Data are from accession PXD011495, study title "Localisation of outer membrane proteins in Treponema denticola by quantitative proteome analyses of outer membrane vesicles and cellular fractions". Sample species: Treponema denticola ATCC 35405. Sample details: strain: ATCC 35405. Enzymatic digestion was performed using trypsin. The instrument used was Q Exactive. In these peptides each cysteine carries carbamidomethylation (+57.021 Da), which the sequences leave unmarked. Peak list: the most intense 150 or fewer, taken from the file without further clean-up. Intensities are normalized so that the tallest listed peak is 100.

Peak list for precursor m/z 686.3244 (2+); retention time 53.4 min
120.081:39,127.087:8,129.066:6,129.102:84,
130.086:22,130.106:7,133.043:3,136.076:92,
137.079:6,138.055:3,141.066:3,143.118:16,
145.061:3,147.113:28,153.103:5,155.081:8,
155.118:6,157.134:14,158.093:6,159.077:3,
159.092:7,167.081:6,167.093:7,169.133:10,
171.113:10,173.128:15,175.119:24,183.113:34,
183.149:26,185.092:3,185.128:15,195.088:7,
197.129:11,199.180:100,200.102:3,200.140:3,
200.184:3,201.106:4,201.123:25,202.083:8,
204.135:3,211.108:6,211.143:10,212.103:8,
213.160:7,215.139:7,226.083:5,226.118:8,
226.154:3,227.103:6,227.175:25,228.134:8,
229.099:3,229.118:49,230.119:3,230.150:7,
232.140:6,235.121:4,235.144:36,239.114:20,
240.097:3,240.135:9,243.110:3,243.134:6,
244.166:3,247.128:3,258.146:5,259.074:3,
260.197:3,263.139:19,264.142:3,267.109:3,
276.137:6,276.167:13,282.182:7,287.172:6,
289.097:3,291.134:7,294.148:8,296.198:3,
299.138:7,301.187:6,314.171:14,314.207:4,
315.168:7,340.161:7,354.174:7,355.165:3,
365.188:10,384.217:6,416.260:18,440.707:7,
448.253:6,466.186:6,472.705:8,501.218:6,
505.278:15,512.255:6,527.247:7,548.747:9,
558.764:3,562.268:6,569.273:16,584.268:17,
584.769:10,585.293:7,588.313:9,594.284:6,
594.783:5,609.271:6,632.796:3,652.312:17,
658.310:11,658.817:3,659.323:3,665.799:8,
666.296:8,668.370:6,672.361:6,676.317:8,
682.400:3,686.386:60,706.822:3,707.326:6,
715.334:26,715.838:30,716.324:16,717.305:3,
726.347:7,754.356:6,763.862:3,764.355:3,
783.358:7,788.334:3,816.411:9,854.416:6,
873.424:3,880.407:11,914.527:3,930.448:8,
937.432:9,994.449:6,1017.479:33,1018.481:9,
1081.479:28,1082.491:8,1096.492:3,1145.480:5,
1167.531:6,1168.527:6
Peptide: IISGGPM(ox)MGFAM(ox)K
Probability: 0.60
Alternatives: IISGGPMM(ox)GFAM(ox)K (0.40)
From protein: Ion-translocating oxidoreductase complex subunit C (nqrA, Q73PG1) | Organism: Treponema denticola | Observed mass: 1370.634 Da
Assigned peaks (first sequence):
* 199.180 = a2
* 129.102 = y1-H2O
* 120.081 = imm F
* 1081.479 = y11-CH4SO
* 147.113 = y1
* 227.175 = b2
* 130.086 = y1-NH3
* 569.273 = y5
* 505.278 = y5-CH4SO
* 880.407 = y8-CH4SO
* 365.188 = y3
* 937.432 = y9-CH4SO
* 294.148 = y2
* 472.705 = y8 2+
* 1082.491 = y11-CH4SO iso1
* 440.707 = y8-CH4SO 2+
* 230.150 = y2-CH4SO
* 783.358 = y7-CH4SO
* 130.106 = y1-H2O iso1
* 994.449 = y10-CH4SO
* 301.187 = y3-CH4SO
* 276.137 = y2-H2O
* 501.218 = y9 2+
* 448.253 = y4-CH4SO
* 512.255 = y4
* 1145.480 = y11
* 314.207 = b3
* 200.184 = a2 iso1
* 296.198 = b3-H2O